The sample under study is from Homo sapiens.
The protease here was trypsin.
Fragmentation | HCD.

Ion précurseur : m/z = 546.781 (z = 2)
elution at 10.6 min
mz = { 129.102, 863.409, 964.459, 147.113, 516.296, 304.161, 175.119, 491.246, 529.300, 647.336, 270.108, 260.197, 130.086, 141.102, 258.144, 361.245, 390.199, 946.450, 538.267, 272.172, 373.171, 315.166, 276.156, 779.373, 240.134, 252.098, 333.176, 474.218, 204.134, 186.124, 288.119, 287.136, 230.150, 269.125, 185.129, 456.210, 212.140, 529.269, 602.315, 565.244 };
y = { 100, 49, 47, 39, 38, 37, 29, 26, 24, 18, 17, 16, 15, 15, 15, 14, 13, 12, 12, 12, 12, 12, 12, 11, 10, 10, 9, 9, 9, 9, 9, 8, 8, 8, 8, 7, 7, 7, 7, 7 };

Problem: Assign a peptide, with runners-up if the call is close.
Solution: KTSEGVTNEK, near certain, 99%

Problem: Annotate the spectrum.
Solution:
y1-H2O	129.102
y1-NH3	130.086
y1	147.113
b2-H2O	212.140
b2	230.150
y2-H2O	258.144
y2	276.156
y6-H2O 2+	315.166
y3-NH3	373.171
y3	390.199
y4-NH3	474.218
y4	491.246
precursor-NH3 2+	538.267
b6	602.315
y6	647.336
y8	863.409
b9	946.450
y9	964.459

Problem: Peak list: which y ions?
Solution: y1, y2, y3, y4, y6, y8 and y9.

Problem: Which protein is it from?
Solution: Peptidyl-prolyl cis-trans isomerase FKBP5 (FKBP5, Q13451), residues 432 to 441.

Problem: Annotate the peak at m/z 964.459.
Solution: At m/z 964.459: y9, corresponding to the last 9 residues (TSEGVTNEK), charge 1+.